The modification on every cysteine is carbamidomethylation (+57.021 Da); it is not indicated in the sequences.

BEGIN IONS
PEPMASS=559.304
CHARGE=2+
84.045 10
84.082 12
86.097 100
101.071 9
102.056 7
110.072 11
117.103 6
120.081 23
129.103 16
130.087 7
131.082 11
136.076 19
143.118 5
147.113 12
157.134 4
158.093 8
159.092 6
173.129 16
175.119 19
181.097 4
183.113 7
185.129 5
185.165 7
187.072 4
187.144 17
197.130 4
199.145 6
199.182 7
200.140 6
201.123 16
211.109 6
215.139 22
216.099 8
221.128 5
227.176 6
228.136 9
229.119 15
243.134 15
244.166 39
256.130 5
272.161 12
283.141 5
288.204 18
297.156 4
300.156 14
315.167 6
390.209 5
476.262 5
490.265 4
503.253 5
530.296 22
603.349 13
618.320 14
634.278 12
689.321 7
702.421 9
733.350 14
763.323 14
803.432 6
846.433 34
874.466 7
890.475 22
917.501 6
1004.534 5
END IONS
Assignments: 175.12 is y1 +R | 476.26 is y4 +GFP | 803.43 is y7 +S(+27.99)VL | 890.48 is y8 +S | 228.14 is b2 +VQ | 315.17 is b3 +S | 846.43 is b8 | 158.09 is y1-17 | 211.11 is b2-17 | 297.16 is b3-18 | 200.14 is a2 | 84.05 is imm. Q-17 | 86.10 is imm. L/I | 101.07 is imm. Q | 120.08 is imm. F
Candidate peptides:
1. VQSS(+27.99)VLGFPR - highly likely
Molecular formula: C50H80N14O15 | Calculated monoisotopic mass: 1116.5928 Da | Share of listed intensity explained: 34% | Backbone bonds with an ion: 5 of 9 | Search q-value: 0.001 | Source protein: 5-methyltetrahydropteroyltriglutamate--homocysteine S-methyltransferase (SMACR_05345, A0A8S8ZWH3) | Location: 2-11 | Organism: Sordaria macrospora | Measured neutral mass: 1116.593 Da

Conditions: The sample is from Sordaria macrospora. The sample: material: mycelium; medium: biomalt maize medium (BMM), liquid; time: 3 days growth; extract: anti-TagRFP-T pulldown, in-gel tryptic digest. Proteins were proteolysed with trypsin. For these measurements the instrument was Q Exactive HF. These are deconvoluted peaks, so an ion of higher charge, the precursor included, can appear at its 1+ m/z.